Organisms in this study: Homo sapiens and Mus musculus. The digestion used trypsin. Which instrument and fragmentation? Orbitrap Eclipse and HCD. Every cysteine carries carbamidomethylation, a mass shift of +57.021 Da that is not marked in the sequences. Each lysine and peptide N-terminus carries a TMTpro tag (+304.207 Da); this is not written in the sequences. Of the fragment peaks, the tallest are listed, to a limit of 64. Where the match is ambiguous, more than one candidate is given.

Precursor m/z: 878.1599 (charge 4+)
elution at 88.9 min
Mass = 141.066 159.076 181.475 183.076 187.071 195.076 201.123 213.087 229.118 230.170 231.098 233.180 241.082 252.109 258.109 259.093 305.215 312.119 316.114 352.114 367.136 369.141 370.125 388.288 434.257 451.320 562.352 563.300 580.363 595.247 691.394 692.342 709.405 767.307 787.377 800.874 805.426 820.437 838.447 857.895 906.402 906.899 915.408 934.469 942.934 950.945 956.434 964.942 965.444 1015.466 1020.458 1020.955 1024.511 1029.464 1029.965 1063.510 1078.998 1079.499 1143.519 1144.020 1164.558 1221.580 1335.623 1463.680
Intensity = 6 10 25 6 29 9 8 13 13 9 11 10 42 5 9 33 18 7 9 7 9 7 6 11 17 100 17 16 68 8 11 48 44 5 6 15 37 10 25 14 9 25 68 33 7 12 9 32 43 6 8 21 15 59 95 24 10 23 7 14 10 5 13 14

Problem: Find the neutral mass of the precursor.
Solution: Take the m/z, subtract 1.00728, multiply what remains by 4, and you get 3508.610 Da.

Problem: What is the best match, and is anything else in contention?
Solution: EEELEETGNQHNDVEVEEAGEEEEK
ID confidence: 0.99

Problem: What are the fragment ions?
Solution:
141.066 internal TG-H2O
159.076 internal TG
187.071 internal GE
201.123 internal VE-CO
213.087 internal ET-H2O
229.118 internal VE
231.098 internal ET
241.082 internal EE-H2O
252.109 internal HN
258.109 internal EAG
259.093 internal EE
305.215 intact tag
316.114 internal GEE
367.136 internal HND
434.257 b1
451.320 y1
562.352 y2-H2O
563.300 b2
580.363 y2
691.394 y3-H2O
692.342 b3
709.405 y3
800.874 b11++
805.426 b4
820.437 y4-H2O
838.447 y4
857.895 b12++
906.402 b13-H2O++
906.899 b13-NH3++
915.408 b13++
934.469 b5
956.434 b14-NH3++
964.942 b14++
965.444 b14++ 13C
1015.466 y15-NH3++
1020.458 b15-H2O++
1020.955 b15-NH3++
1024.511 y6
1029.464 b15++
1029.965 b15++ 13C
1063.510 b6
1078.998 b16++
1079.499 y16-NH3++
1143.519 b17++
1144.020 b17++ 13C
1164.558 b7
1221.580 b8
1335.623 b9
1463.680 b10

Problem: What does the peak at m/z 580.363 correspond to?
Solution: m/z 580.363 is y2: the last 2 residues (EK), charge 1+.